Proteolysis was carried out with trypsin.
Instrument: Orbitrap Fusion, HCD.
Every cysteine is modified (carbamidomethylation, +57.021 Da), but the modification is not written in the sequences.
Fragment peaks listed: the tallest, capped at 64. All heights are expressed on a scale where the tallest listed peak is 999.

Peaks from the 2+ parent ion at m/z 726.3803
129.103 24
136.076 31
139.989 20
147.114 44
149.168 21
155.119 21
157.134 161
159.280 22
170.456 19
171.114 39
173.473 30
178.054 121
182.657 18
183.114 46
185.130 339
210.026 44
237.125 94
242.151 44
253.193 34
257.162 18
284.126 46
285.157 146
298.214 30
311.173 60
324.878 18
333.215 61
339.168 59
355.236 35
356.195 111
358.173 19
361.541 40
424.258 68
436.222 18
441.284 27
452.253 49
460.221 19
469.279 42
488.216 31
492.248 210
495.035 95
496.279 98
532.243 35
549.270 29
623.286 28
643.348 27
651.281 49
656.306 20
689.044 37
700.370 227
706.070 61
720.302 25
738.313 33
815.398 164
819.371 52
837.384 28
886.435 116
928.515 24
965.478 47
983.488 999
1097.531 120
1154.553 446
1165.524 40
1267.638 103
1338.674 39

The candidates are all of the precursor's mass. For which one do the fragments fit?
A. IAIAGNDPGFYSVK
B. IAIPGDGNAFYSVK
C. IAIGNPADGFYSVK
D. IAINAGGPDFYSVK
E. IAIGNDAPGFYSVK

Result: C, IAIGNPADGFYSVK.

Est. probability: 99%
Identified fragments: [(983.488, "y9"), (1154.553, "y11"), (185.130, "b2"), (700.370, "y6"), (492.248, "y9²⁺"), (815.398, "y7"), (157.134, "a2"), (285.157, "internal IGN"), (1097.531, "y10"), (886.435, "y8"), (356.195, "internal AIGN"), (1267.638, "y12"), (496.279, "y4"), (333.215, "y3"), (651.281, "internal PADGFY"), (452.253, "b5-NH3"), (965.478, "y9-H2O"), (284.126, "internal PAD"), (147.114, "y1"), (242.151, "internal AIG"), (469.279, "b5"), (1338.674, "y13"), (171.114, "internal IG"), (355.236, "b4"), (136.076, "Imm-Y"), (488.216, "internal PADGF"), (298.214, "b3"), (549.270, "y10²⁺"), (643.348, "y5"), (441.284, "a5"), (129.103, "y1-H2O")]